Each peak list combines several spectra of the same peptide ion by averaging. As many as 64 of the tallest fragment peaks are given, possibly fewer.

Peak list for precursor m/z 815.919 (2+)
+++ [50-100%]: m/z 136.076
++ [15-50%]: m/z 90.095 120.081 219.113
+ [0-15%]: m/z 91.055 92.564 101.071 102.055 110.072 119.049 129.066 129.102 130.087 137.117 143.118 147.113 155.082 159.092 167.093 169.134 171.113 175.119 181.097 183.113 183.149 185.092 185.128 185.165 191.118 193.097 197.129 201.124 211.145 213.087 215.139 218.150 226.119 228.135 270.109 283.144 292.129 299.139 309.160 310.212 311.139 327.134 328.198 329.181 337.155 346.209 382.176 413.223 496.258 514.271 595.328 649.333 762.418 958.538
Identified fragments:
- y1+ +K, 147.11
- y2+ +A, 218.15
- y3+ +Q, 346.21
- y6+ +CTV, 649.33
- y7+ +L, 762.42
- y9+ +PV, 958.54
- b2+ +AF, 219.11
- b3+ +Y, 382.18
- y1-H2O+, 129.10
- y1-NH3+, 130.09
- y2-NH3+, 201.12
- y3-H2O+, 328.20
- y3-NH3+, 329.18
- a2+, 191.12
- PV-CO internal, 169.13
- PV internal, 197.13
- QP internal, 226.12
- VQ internal, 228.14
- FY-CO internal, 283.14
- YQ internal, 292.13
- YY-CO internal, 299.14
- PVL internal, 310.21
- FY internal, 311.14
- YY internal, 327.13
- PVLC internal, 413.22
- PVLCT internal, 514.27
- Imm-Q, 101.07
- Imm-F, 120.08
- Imm-Y, 136.08
Leading candidate: AFYYQPVLCTVQAK
Estimated confidence: near certain
Modifications: none; Elemental formula: C77H115N17O20S; Calculated monoisotopic mass: 1629.8225 Da; Bonds covered: 8 of 13; Species: Escherichia coli

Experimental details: The sample was prepared from Escherichia coli. Precursors were fragmented using HCD.